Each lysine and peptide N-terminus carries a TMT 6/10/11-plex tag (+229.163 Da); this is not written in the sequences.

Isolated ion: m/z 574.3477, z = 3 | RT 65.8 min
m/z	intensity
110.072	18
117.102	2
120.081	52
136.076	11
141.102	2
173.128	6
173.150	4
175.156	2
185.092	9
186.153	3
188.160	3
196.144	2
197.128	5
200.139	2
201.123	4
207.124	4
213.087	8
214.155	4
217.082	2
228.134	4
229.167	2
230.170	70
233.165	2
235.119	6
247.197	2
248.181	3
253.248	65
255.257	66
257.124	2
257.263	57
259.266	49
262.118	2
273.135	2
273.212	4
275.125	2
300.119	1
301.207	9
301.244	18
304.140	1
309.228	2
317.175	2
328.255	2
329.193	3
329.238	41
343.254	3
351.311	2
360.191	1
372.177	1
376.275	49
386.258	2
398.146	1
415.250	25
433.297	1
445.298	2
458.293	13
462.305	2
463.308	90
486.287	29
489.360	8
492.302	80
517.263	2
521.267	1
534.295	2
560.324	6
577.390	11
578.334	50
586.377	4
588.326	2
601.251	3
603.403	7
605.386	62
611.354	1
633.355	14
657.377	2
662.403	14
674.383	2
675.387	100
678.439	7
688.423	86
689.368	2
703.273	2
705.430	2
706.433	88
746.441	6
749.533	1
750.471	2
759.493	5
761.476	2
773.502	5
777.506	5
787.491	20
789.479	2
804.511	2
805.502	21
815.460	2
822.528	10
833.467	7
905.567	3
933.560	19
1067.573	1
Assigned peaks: immonium Y = 136.076, int TV-28 = 173.128, int PD-28 = 185.092, int VQ-28 = 200.139, int TV = 201.123, int PD = 213.087, int VQ = 228.134, tag ion = 230.170, int PDS = 300.119, a1 = 301.244, y4-18(2+) = 329.193, b1 = 329.238, y1 = 376.275, y2-18 = 445.298, y2 = 463.308, b2 = 492.302, y3-18 = 560.324, a3 = 577.390, y3 = 578.334, b3 = 605.386, y4-18 = 657.377, y4 = 675.387, a4 = 678.439, b4-18 = 688.423, b4 = 706.433, a5 = 777.506, b5-18 = 787.491, b5 = 805.502, a6 = 905.567, b6 = 933.560
Putative peptide: VYITVQLPDSK, probability 99%
Modifications: only the fixed ones
Theoretical neutral mass: 1720.0177 Da
Error: +2.1 ppm
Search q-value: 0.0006
Species: Pisum sativum
Measured neutral mass: 1720.021 Da
Order not shown by the fragments: none

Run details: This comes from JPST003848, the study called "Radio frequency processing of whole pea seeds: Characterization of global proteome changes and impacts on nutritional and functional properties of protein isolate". Taxonomy: Lathyrus oleraceus subsp. oleraceus. Recorded for this sample: material: seed protein isolate. Enzyme used for proteolysis: trypsin. Source instrument: Q Exactive.